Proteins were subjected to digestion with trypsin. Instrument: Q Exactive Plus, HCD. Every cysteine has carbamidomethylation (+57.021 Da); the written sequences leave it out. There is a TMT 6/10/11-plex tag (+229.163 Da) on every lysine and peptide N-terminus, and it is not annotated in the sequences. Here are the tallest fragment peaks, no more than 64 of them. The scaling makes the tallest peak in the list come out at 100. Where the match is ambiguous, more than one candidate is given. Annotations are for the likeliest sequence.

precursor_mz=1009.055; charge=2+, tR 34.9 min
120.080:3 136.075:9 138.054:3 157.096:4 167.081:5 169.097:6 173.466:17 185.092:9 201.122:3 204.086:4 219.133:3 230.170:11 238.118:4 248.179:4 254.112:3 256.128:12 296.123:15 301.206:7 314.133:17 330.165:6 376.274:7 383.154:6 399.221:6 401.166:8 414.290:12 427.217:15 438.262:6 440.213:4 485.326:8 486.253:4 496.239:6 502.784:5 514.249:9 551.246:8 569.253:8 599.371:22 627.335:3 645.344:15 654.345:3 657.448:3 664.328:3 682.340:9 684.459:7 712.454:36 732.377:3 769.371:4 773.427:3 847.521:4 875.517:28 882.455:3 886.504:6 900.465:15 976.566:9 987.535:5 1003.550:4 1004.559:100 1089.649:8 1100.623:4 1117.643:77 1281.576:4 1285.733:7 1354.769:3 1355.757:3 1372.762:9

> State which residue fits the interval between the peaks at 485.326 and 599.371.
Observed difference: 114.045. Matching residue: asparagine (N). Residue mass: 114.043.

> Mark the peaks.
* 219.133 = y2 +SL
* 645.344 = y6
* 732.377 = y7 +S
* 900.465 = y9 +PA
* 301.206 = b1 +A
* 414.290 = b2 +I
* 485.326 = b3 +A
* 599.371 = b4 +N
* 712.454 = b5 +L
* 875.517 = b6 +Y
* 1004.559 = b7 +E
* 1117.643 = b8 +L
* 1285.733 = b10 +PA
* 1372.762 = b11 +S
* 201.122 = y2-H2O
* 627.335 = y6-H2O
* 882.455 = y9-H2O
* 987.535 = b7-NH3
* 1100.623 = b8-NH3
* 684.459 = a5
* 847.521 = a6
* 976.566 = a7
* 1089.649 = a8
* 157.096 = int(SP-CO)
* 167.081 = int(SP-H2O)
* 169.097 = int(PA)
* 185.092 = int(SP)
* 238.118 = int(PAS-H2O)
* 256.128 = int(PAS)
* 296.123 = int(PSE-H2O)
* 314.133 = int(PSE)
* 330.165 = int(SEL)
* 401.166 = int(SPSE)
* 427.217 = int(PSEL)
* 440.213 = int(PASPS)
* 514.249 = int(PSELS)
* 569.253 = int(PASPSE)
* 136.075 = imm. Y
* 230.170 = intact tag

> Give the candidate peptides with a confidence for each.
AIANLYELPASPSELSL
Estimated confidence: confident, 99%

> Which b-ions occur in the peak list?
b1, b2, b3, b4, b5, b6, b7, b8, b10 and b11.

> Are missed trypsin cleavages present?
No missed cleavages.

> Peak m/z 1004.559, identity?
What appears at m/z 1004.559 is b7, namely the first 7 residues (AIANLYE), charge 1+.

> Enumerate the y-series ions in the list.
y2, y6, y7 and y9.